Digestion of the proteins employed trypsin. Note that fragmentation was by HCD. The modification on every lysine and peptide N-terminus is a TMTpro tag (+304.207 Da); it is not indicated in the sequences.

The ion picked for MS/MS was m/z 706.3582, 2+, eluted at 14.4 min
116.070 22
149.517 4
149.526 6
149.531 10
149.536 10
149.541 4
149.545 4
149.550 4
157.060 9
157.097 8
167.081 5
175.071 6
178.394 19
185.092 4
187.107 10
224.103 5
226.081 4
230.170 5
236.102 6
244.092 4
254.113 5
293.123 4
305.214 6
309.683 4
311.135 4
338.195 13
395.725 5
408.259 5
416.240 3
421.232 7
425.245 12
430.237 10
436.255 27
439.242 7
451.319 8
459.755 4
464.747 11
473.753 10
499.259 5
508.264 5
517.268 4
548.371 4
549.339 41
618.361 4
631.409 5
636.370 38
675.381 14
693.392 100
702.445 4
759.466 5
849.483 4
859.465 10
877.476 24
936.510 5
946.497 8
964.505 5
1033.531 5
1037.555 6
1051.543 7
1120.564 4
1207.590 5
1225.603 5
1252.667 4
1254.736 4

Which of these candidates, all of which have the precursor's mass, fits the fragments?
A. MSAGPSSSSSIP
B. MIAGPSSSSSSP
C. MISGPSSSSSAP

MISGPSSSSSAP (C). Series b and y, matched ions: 2 for A, 3 for B and 10 for C.

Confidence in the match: high, 99%
Fragment matches: y1 (116.070); y2 (187.107); b1 (436.255); b2 (549.339); b3 (636.370); b4 (693.392); b6 (877.476); b7 (964.505); b8 (1051.543); b10 (1225.603); b3-H2O (618.361); b4-H2O (675.381); b6-H2O (859.465); b7-H2O (946.497); b8-H2O (1033.531); b9-H2O (1120.564); b10-H2O (1207.590); a1 (408.259); a6 (849.483); a7 (936.510); internal SS-H2O (157.060); internal PS-CO (157.097); internal PS-H2O (167.081); internal SS (175.071); internal PS (185.092); intact tag (305.214)